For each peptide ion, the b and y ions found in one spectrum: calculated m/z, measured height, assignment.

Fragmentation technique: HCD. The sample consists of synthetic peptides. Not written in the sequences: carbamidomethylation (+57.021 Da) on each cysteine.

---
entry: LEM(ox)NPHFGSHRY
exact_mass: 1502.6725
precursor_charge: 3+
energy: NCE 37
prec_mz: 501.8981
x: [182.081, 243.134, 338.182, 383.685, 390.169, 452.215, 475.241, 500.741, 515.227, 557.763, 562.273, 619.295, 631.280, 695.802, 766.363, 903.422, 1000.475, 1114.518]
height: [6, 13, 6, 3, 2, 40, 7, 53, 5, 4, 10, 71, 9, 6, 100, 27, 41, 8]
assignment: ["y1", "b2", "y2", "y6 2+", "b3", "y7 2+", "y3", "y8 2+", "b9 2+", "y9 2+", "y4", "y5", "y10 2+", "y11 2+", "y6", "y7", "y8", "y9"]

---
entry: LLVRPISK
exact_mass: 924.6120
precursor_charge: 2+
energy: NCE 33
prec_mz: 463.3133
x: [147.113, 227.175, 234.145, 241.676, 290.202, 326.244, 347.229, 350.229, 406.771, 444.282, 482.345, 579.398, 600.383, 692.482, 699.451, 779.514, 812.535]
height: [22, 19, 22, 2, 3, 1, 1, 4, 16, 10, 13, 5, 16, 21, 100, 17, 50]
assignment: ["y1", "b2", "y2", "b4 2+", "b5 2+", "b3", "y3", "y6 2+", "y7 2+", "y4", "b4", "b5", "y5", "b6", "y6", "b7", "y7"]

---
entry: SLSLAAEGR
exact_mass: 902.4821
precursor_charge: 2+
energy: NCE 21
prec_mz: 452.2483
x: [201.123, 232.140, 288.155, 308.674, 352.190, 361.183, 401.239, 408.732, 432.220, 472.277, 503.257, 616.341, 703.373]
height: [41, 4, 15, 1, 9, 7, 3, 1, 28, 4, 56, 21, 100]
assignment: ["b2", "y2", "b3", "y6 2+", "y7 2+", "y3", "b4", "y8 2+", "y4", "b5", "y5", "y6", "y7"]

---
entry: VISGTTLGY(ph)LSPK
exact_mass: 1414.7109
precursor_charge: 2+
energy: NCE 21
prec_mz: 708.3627
x: [213.160, 244.166, 300.192, 331.198, 357.213, 444.282, 458.261, 530.260, 559.309, 602.286, 658.828, 672.393, 687.311, 729.414, 744.333, 857.417, 958.465, 972.444, 1059.512, 1085.528, 1116.534, 1172.560, 1203.566]
height: [46, 16, 13, 12, 3, 8, 10, 2, 13, 100, 14, 19, 10, 4, 71, 28, 29, 5, 8, 7, 19, 8, 83]
assignment: ["b2", "y2", "b3", "y3", "b4", "y4", "b5", "y9 2+", "b6", "y11 2+", "y12 2+", "b7", "y5", "b8", "y6", "y7", "y8", "b9", "y9", "b10", "y10", "b11", "y11"]

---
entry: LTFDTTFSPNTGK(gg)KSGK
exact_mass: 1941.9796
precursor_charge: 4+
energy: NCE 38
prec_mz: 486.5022
x: [147.113, 204.134, 215.139, 291.166, 331.203, 344.193, 359.714, 410.238, 419.261, 467.259, 477.234, 515.786, 559.302, 578.282, 632.836, 661.399, 679.330, 683.360, 718.421, 819.468, 933.511, 1030.564, 1117.596]
height: [9, 14, 24, 20, 1, 17, 2, 9, 22, 19, 9, 100, 39, 5, 5, 7, 3, 3, 32, 40, 26, 24, 5]
assignment: ["y1", "y2", "b2", "y3", "y5 2+", "y9 3+", "y6 2+", "y7 2+", "y4", "y8 2+", "b4", "y9 2+", "y10 2+", "b5", "y11 2+", "y5", "b6", "y12 2+", "y6", "y7", "y8", "y9", "y10"]

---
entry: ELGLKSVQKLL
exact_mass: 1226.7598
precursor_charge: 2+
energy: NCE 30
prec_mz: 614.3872
x: [132.102, 243.134, 245.186, 300.155, 373.281, 413.239, 492.298, 493.324, 501.340, 548.840, 549.866, 628.366, 687.440, 727.435, 815.535, 855.493, 983.588, 985.640]
height: [20, 26, 42, 24, 26, 10, 11, 20, 5, 100, 14, 6, 12, 9, 18, 39, 26, 18]
assignment: ["y1", "b2", "y2", "b3", "y3", "b4", "b9 2+", "y9 2+", "y4", "b10 2+", "y10 2+", "b6", "y6", "b7", "y7", "b8", "b9", "y9"]

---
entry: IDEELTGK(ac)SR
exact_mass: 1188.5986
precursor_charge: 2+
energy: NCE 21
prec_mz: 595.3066
x: [175.119, 229.118, 262.151, 358.161, 432.257, 481.251, 487.203, 489.278, 538.765, 590.326, 600.288, 701.335, 703.410, 758.357, 832.452, 928.462, 961.495, 1076.522]
height: [4, 31, 19, 18, 8, 22, 43, 71, 6, 100, 28, 15, 50, 1, 28, 9, 33, 23]
assignment: ["y1", "b2", "y2", "b3", "y3", "y8 2+", "b4", "y4", "y9 2+", "y5", "b5", "b6", "y6", "b7", "y7", "b8", "y8", "y9"]

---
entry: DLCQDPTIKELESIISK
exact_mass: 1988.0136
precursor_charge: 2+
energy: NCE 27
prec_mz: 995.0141
x: [147.113, 229.118, 234.145, 347.229, 389.149, 460.313, 517.208, 547.345, 600.782, 632.234, 657.324, 676.388, 679.401, 721.845, 736.914, 765.361, 789.472, 800.943, 821.903, 830.335, 878.445, 880.959, 918.514, 921.961, 937.501, 943.419, 1046.609, 1159.693, 1200.557, 1260.741, 1313.641, 1357.794, 1442.683, 1472.821, 1529.715, 1600.879, 1642.799, 1755.883]
height: [14, 9, 75, 60, 44, 10, 15, 31, 3, 82, 6, 12, 66, 10, 12, 32, 13, 20, 8, 6, 12, 77, 19, 10, 63, 29, 34, 5, 8, 3, 9, 100, 13, 20, 3, 3, 10, 12]
assignment: ["y1", "b2", "y2", "y3", "b3", "y4", "b4", "y5", "b10 2+", "b5", "b11 2+", "y6", "y12 2+", "b12 2+", "y13 2+", "b13 2+", "y7", "y14 2+", "b14 2+", "b7", "b15 2+", "y15 2+", "y8", "b16 2+", "y16 2+", "b8", "y9", "y10", "b10", "y11", "b11", "y12", "b12", "y13", "b13", "y14", "b14", "b15"]